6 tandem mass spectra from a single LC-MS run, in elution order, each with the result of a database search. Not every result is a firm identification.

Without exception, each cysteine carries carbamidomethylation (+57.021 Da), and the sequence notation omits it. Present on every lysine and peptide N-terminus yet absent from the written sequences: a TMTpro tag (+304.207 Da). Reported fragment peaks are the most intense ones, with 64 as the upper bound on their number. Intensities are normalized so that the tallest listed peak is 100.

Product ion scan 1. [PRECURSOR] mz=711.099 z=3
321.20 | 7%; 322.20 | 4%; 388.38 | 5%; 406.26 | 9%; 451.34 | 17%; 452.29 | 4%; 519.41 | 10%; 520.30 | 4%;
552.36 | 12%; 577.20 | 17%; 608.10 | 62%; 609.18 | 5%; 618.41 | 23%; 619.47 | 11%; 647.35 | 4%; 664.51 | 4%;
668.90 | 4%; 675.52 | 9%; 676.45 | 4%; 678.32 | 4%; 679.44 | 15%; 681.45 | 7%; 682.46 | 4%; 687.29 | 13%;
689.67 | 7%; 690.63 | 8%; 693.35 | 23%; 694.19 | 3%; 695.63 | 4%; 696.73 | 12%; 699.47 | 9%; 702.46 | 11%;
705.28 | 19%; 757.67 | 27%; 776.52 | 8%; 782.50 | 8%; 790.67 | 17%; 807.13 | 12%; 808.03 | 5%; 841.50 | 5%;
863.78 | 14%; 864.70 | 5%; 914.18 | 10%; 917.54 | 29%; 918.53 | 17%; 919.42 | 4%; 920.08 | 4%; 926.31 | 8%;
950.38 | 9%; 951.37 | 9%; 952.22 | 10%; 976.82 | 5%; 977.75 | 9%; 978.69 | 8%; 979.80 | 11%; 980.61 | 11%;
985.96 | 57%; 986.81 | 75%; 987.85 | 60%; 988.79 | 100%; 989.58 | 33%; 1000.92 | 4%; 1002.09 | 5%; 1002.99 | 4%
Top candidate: TLVSPN(+0.98)KTETK (almost certain)
Matched intensity: 32%
Interpreted peaks: 608.10 y5^2, 917.54 b6, 757.67 y8^2, 618.41 b3, 451.34 y1, 918.53 b6 isotope, 790.67 b9^2, 863.78 y10^2, 552.36 y2, 807.13 y9^2, 619.47 b3 isotope, 519.41 b2, 675.52 b7^2, 406.26 b1, 782.50 y4, 681.45 y3, 452.29 y1 isotope, 520.30 b2 isotope, 682.46 y3 isotope

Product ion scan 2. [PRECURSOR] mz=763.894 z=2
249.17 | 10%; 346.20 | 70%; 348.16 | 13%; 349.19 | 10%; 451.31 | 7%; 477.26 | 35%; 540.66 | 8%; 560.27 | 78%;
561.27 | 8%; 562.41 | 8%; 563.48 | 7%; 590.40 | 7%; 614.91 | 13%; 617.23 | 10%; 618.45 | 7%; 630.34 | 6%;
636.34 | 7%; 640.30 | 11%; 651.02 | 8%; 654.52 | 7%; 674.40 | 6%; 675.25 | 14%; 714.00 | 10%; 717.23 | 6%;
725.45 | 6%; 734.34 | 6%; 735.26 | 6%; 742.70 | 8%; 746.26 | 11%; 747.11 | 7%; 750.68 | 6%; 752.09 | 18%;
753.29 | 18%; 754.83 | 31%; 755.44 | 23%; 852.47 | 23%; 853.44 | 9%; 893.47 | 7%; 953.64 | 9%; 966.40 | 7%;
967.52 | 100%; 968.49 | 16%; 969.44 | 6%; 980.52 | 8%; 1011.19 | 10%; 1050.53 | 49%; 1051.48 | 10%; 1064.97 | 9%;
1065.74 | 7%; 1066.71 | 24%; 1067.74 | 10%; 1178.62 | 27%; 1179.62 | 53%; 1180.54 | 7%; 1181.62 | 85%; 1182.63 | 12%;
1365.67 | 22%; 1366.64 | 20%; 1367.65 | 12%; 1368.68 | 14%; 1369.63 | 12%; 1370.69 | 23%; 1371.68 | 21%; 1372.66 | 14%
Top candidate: GN(+0.98)YLVDVDGNR (almost certain)
Matched intensity: 55%
Interpreted peaks: 967.52 b6, 1181.62 b8, 560.27 y5, 346.20 y3, 1050.53 y9, 477.26 b2, 754.83 p-H2O^2, 1066.71 b7, 852.47 b5, 753.29 b4, 968.49 b6 isotope, 675.25 y6, 1182.63 b8 isotope, 640.30 b3, 1051.48 y9 isotope, 1067.74 b7 isotope, 853.44 b5 isotope, 561.27 y5 isotope, 735.26 b4-H2O, 725.45 a4

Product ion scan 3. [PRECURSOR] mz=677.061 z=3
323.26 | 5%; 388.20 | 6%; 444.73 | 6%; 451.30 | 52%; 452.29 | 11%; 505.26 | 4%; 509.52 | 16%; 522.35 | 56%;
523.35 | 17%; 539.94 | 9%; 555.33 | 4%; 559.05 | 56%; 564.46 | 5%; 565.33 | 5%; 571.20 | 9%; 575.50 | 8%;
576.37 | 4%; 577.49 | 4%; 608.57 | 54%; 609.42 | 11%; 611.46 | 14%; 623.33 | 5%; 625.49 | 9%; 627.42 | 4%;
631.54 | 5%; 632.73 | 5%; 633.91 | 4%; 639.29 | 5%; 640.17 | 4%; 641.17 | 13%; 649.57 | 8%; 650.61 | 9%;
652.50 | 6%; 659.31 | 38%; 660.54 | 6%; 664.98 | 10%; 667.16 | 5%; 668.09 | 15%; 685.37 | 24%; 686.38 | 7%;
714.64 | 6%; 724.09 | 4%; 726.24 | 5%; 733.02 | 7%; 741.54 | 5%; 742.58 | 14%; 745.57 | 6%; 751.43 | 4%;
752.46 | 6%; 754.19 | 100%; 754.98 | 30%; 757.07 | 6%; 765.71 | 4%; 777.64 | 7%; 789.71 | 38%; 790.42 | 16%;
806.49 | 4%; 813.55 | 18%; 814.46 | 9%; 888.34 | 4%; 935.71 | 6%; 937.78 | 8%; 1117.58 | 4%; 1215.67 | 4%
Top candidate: TSPLNAEVVQYAK selected as M+1 (highly likely)
Matched intensity: 56%
Interpreted peaks: 754.19 b11^2, 559.05 b8^2, 522.35 y2, 608.57 b9^2, 451.30 y1, 789.71 b12^2, 685.37 y3, 813.55 y4, 523.35 y2 isotope, 509.52 b7^2, 452.29 y1 isotope, 814.46 y4 isotope, 571.20 y7^2, 686.38 y3 isotope, 444.73 b6^2, 1215.67 b9

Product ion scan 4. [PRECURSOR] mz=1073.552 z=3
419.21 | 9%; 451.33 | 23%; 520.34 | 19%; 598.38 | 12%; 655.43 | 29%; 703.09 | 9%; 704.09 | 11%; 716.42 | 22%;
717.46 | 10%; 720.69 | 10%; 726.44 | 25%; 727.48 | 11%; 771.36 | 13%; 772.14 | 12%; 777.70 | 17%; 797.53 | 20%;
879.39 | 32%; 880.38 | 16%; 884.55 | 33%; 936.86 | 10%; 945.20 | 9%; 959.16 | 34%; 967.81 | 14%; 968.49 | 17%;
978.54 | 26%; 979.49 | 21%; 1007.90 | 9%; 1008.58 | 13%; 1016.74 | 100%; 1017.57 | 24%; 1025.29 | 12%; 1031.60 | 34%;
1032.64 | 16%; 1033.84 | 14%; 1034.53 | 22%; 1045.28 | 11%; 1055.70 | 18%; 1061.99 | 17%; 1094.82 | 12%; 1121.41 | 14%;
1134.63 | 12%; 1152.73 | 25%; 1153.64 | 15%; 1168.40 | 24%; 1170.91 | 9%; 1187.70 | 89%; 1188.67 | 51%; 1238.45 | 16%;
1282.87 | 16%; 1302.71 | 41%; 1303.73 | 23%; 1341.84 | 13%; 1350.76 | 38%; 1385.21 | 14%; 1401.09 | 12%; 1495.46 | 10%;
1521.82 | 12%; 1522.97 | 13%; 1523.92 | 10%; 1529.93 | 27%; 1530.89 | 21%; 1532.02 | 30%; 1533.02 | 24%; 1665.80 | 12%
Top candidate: NTPVYVSSPTWENHN(+0.98)GVFSAAGFK (almost certain)
Matched intensity: 67%
Interpreted peaks: 1016.74 b15^2, 1187.70 y9, 1188.67 y9 isotope, 1302.71 y10, 1350.76 b10, 959.16 b14^2, 1031.60 y7, 884.55 y6, 879.39 b5, 655.43 y3, 978.54 b6, 726.44 y4, 1152.73 b8, 1168.40 b18^2, 1303.73 y10 isotope, 451.33 y1, 716.42 b4, 797.53 y5, 520.34 b2, 777.70 y12^2, 1282.87 b21^2, 880.38 b5 isotope, 1032.64 y7 isotope, 1153.64 b8 isotope, 1121.41 y18^2, 1134.63 b8-H2O, 1094.82 b17^2, 1401.09 y23^2, 1665.80 b12 or y13-NH3, 598.38 y2, 1045.28 b16^2, 727.48 y4 isotope, 717.46 b4 isotope, 419.21 b1, 1170.91 y19^2

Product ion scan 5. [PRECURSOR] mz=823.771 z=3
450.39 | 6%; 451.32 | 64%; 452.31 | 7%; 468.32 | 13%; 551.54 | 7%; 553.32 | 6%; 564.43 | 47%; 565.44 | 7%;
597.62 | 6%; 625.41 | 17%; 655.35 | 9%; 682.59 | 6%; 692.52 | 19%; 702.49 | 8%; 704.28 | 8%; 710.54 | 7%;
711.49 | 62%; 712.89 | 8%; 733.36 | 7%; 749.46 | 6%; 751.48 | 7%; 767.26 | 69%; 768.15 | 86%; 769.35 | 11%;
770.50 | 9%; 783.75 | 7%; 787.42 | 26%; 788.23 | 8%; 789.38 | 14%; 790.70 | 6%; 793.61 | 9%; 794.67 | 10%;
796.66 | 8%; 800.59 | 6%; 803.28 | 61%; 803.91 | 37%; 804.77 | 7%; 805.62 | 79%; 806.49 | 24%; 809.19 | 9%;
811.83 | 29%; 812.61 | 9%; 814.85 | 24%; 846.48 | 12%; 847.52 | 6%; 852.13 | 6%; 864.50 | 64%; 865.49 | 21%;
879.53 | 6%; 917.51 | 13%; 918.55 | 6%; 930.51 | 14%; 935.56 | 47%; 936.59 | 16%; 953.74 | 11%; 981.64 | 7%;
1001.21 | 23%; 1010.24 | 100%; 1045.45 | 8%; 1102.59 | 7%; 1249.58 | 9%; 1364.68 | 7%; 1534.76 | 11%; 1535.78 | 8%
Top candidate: MFAIYDGFDGLAN(+0.98)GQIK (almost certain)
Matched intensity: 62%
Interpreted peaks: 1010.24 b16^2, 768.15 b11^2, 451.32 y1, 864.50 y5, 711.49 b10^2, 803.28 b12^2, 935.56 y6, 564.43 y2, 1001.21 b16-H2O^2, 865.49 y5 isotope, 692.52 y3, 625.41 b8^2, 936.59 y6 isotope, 930.51 b5, 468.32 y6^2, 917.51 y6-H2O, 846.48 y5-H2O, 953.74 b15^2, 1534.76 b11, 794.67 b12-H2O^2, 1249.58 b8, 1535.78 b11 isotope, 1045.45 b6, 712.89 y11^2, 702.49 b10-H2O^2, 1364.68 b9, 452.31 y1 isotope, 1102.59 b7, 565.44 y2 isotope, 553.32 y8^2

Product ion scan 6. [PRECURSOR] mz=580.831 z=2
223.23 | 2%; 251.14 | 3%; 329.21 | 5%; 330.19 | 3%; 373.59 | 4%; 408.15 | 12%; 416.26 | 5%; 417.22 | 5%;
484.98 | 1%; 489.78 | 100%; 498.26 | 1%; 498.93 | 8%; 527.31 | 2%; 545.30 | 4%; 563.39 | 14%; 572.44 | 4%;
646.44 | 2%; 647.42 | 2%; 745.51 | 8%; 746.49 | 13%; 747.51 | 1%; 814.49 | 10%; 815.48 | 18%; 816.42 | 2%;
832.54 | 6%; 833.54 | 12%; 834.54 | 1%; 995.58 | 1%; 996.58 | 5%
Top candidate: LDLVSYF (more likely than not)
Interpreted peaks: 815.48 b5-NH3, 814.49 b5-H2O, 745.51 b4, 832.54 b5, 329.21 y2, 416.26 y3, 816.42 b5-NH3 isotope, 646.44 b3, 995.58 b6

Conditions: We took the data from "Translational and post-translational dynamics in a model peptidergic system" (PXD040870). organism=Rattus norvegicus. Proteome and phosphoproteome of rat supraoptic nucleus (neuronal cell bodies) and neurointermediate lobe (axonal terminals) were compared between control rats and rats water-deprived for 48 hours. Samples were TMTpro 16-plex labelled, pooled and fractionated by high pH reversed-phase chromatography before LC-MS/MS. The sample: strain: Sprague Dawley; material: supraoptic nucleus (neuronal cell bodies); group: treatments mixed within TMT plex: control and 48 h water deprivation; fraction: 13. Peptides were generated by digestion with trypsin. The instrument in this experiment was Orbitrap Fusion Lumos; ions were fragmented by CID. Fragment tolerance: 0.5 m/z.